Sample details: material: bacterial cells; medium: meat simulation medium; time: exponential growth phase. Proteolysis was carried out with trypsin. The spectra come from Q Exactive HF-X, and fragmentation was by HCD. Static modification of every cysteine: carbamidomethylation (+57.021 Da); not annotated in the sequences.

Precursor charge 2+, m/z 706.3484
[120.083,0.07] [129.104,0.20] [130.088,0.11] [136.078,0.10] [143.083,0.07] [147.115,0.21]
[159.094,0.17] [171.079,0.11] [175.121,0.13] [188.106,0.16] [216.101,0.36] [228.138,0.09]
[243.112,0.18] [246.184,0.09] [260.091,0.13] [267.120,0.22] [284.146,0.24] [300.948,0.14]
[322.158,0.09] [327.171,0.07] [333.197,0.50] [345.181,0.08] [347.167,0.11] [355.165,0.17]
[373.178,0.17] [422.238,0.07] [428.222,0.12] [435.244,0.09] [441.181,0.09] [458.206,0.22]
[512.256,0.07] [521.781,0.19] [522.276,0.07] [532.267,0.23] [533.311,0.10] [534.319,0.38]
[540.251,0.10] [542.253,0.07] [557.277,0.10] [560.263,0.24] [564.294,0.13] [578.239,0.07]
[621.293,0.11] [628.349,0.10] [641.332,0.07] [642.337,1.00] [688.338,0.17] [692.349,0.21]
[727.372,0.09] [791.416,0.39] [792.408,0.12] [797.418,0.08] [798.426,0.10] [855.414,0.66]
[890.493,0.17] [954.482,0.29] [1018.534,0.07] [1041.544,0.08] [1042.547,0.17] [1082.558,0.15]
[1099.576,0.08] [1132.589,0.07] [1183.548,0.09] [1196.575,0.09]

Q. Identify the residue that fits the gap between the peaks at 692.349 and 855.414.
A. Spacing 163.065 -> tyrosine (Y), residue mass 163.063.

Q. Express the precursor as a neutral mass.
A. Multiplying (m/z − 1.00728) by 2 gives a neutral mass of 1410.682 Da.

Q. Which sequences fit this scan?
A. NTNQVYQEIM(ox)R (99%)

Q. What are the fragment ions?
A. 175.12 y(1) +R, 322.16 y(2) +M(ox), 435.24 y(3) +I, 564.29 y(4) +E, 692.35 y(5) +Q, 855.41 y(6) +Y, 954.48 y(7) +V, 216.10 b(2) +NT, 458.21 b(4) +NQ, 557.28 b(5) +V, 628.35 y(5)-CH4SO, 791.42 y(6)-CH4SO, 1132.59 y(9)-CH4SO, 441.18 b(4)-NH3, 540.25 b(5)-NH3, 188.11 a(2), 136.08 imm. Y

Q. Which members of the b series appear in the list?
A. b2, b4 and b5.